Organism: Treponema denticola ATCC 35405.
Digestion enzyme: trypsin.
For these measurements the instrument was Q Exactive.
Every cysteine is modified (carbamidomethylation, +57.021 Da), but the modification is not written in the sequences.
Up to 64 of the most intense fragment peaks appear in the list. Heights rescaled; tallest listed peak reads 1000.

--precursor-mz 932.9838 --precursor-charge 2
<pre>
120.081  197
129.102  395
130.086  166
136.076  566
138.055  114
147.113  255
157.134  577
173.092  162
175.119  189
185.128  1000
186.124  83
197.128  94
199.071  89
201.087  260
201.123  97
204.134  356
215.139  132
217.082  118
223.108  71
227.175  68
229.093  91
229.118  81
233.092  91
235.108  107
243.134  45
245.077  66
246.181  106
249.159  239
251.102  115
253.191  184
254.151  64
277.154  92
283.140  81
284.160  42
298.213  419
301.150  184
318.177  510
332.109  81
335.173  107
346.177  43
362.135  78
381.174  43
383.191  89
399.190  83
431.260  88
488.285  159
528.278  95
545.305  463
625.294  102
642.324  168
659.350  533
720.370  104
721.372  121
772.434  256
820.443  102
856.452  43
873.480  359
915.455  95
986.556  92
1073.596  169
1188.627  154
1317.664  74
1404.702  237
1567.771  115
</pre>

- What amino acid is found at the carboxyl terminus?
  K, that is, lysine.

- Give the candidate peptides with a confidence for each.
  ALIYSEDSLTLNGGINGK, 0.99

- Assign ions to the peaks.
  y1 +K at 147.113, y2 +G at 204.134, y3 +N at 318.177, y4 +I at 431.260, y5 +G at 488.285, y6 +G at 545.305, y7 +N at 659.350, y8 +L at 772.434, y9 +T at 873.480, y10 +L at 986.556, y11 +S at 1073.596, y12 +D at 1188.627, y13 +E at 1317.664, y14 +S at 1404.702, y15 +Y at 1567.771, b2 +AL at 185.128, b3 +I at 298.213, y1-H2O at 129.102, y1-NH3 at 130.086, y2-H2O at 186.124, y3-NH3 at 301.150, y6-NH3 at 528.278, y7-NH3 at 642.324, y9-NH3 at 856.452, a2 at 157.134, internal-LT-H2O at 197.128, internal-SE-H2O at 199.071, internal-SL at 201.123, internal-LT at 215.139, internal-SE at 217.082, internal-YS-CO at 223.108, internal-LI at 227.175, internal-NGG at 229.093, internal-YS-H2O at 233.092, internal-ED at 245.077, internal-IY-CO at 249.159, internal-YS at 251.102, internal-IY at 277.154, internal-SED at 332.109, imm Y at 136.076

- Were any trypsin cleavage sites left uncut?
  Zero.

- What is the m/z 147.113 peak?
  m/z 147.113 is identified as y1, representing the last residue (K), charge 1+.

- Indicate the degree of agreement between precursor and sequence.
  -2.6 ppm, based on a calculated m/z of 932.9862.